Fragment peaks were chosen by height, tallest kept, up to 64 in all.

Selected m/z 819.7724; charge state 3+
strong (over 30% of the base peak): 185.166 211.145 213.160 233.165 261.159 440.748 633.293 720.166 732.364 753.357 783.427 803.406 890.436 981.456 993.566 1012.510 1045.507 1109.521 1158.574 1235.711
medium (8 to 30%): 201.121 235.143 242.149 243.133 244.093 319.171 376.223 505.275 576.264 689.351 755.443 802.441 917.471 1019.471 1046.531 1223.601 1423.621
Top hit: TLRDPSLPLLELQDIM(ox)TSVSGR, probable
Chemical formula: C105H181N29O36S; Theoretical neutral mass: 2456.2945 Da; Error: +0.4 ppm; Matched intensity: 30%; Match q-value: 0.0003; Source protein: Acetyl-CoA carboxylase 1 (ACACA, Q13085); Location: 888-909; Protein's organism: Homo sapiens; Precursor neutral mass: 2456.295 Da; Order not fixed by the main ion series: T1-L7, L10-E11, D14-I15, M16-T17, S18-V19, S20-R22
What each peak is:
319.171 y_3
440.748 b_8 2+
505.275 y_5
689.351 y_7-CH4SO
753.357 y_7
755.443 a_7
783.427 b_7
802.441 y_8-CH4SO
917.471 y_9-CH4SO
981.456 y_9
993.566 b_9
1109.521 y_10
1235.711 b_11

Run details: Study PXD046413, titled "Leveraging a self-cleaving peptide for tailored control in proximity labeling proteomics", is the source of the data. This one is from Homo sapiens. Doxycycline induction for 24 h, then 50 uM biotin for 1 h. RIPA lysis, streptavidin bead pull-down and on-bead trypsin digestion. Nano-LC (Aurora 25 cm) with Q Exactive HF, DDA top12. Sample details: material: cells; extract: streptavidin pull-down of biotinylated proteins. Digest: trypsin. Spectra were acquired on Q Exactive HF. Multiply charged fragments may be listed at their singly charged m/z, since the data were charge-deconvoluted.